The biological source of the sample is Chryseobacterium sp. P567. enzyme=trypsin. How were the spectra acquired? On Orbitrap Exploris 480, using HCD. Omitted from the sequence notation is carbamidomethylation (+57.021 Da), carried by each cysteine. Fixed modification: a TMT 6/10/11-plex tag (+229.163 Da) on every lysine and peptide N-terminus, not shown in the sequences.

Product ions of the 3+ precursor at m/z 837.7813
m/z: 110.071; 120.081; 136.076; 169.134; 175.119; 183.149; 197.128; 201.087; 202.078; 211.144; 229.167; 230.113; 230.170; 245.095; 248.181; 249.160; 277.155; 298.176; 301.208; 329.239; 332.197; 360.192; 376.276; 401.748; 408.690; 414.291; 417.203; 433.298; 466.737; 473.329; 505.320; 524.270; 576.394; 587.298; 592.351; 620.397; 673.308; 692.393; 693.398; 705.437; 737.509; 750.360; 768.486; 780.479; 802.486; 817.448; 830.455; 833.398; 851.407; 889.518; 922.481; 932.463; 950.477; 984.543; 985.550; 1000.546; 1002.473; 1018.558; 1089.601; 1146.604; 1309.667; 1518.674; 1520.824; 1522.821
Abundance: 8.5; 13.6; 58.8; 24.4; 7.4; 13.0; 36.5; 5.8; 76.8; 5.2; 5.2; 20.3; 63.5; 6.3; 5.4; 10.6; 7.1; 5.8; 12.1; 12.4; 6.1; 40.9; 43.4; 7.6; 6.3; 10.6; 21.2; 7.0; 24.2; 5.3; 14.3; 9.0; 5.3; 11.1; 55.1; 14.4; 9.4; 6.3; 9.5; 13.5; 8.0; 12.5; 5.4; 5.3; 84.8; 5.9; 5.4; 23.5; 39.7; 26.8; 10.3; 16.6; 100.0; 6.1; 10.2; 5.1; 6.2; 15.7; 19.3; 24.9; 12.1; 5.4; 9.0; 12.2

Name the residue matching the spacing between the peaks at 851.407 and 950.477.
Spacing 99.070 -> valine (V), residue mass 99.068.

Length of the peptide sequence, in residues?
18 residues in total.

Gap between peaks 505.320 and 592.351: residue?
Observed 87.031, residue mass 87.032, matched to serine (S).

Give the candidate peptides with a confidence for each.
ENNYTVPVYIAQ[Deamidated]SPISEK
Match confidence: 0.99

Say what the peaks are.
m/z 376.276: y1+
m/z 505.320: y2+
m/z 592.351: y3+
m/z 705.437: y4+
m/z 802.486: y5+
m/z 401.748: y5++
m/z 889.518: y6+
m/z 1018.558: y7+
m/z 1089.601: y8+
m/z 587.298: b3+
m/z 750.360: b4+
m/z 851.407: b5+
m/z 950.477: b6+
m/z 1146.604: b8+
m/z 1309.667: b9+
m/z 1000.546: y7-H2O+
m/z 833.398: b5-H2O+
m/z 932.463: b6-H2O+
m/z 922.481: a6+
m/z 169.134: internal VP-CO
m/z 183.149: internal PI-CO
m/z 197.128: internal VP
m/z 201.087: internal AQ[Deamidated]
m/z 211.144: internal PI
m/z 249.160: internal YI-CO
m/z 277.155: internal YI
m/z 298.176: internal TVP
m/z 360.192: internal PVY
m/z 136.076: immonium Y
m/z 230.170: intact tag

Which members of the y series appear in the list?
y1, y2, y3, y4, y5, y6, y7 and y8.

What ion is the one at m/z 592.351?
Identity of m/z 592.351: y3+ - the last 3 residues (SEK), charge 1+.

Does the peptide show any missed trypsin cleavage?
None were missed.

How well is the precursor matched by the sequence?
Compared with the calculated m/z (837.7843), the error amounts to -3.6 ppm.